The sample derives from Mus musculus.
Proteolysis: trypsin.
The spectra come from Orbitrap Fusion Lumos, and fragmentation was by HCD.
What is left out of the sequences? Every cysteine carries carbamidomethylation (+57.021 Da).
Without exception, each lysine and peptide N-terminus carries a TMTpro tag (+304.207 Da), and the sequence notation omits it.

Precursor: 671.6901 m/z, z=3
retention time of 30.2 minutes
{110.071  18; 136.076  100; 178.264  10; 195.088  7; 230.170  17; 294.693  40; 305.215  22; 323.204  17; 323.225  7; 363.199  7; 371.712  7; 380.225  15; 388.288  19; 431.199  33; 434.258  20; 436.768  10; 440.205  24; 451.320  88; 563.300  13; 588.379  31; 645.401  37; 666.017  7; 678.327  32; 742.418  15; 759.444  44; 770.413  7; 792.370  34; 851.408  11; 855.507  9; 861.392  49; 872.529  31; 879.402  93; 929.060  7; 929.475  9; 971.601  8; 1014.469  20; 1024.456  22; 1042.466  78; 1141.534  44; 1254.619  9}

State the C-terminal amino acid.
Lysine [K].

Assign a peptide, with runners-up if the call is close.
1. EEDNSYVINGHK - 0.99

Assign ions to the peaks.
mz,ion
110.071,imm H
136.076,imm Y
195.088,internal GH
294.693,y2^2
305.215,whole tag
323.204,y3^2
371.712,y4-NH3^2
380.225,y4^2
434.258,b1
436.768,y5^2
451.320,y1
563.300,b2
588.379,y2
645.401,y3
666.017,precursor-NH3^3
678.327,b3
742.418,y4-NH3
759.444,y4
792.370,b4
851.408,a5
855.507,y5-NH3
861.392,b5-H2O
872.529,y5
879.402,b5
971.601,y6
1014.469,a6
1024.456,b6-H2O
1042.466,b6
1141.534,b7
1254.619,b8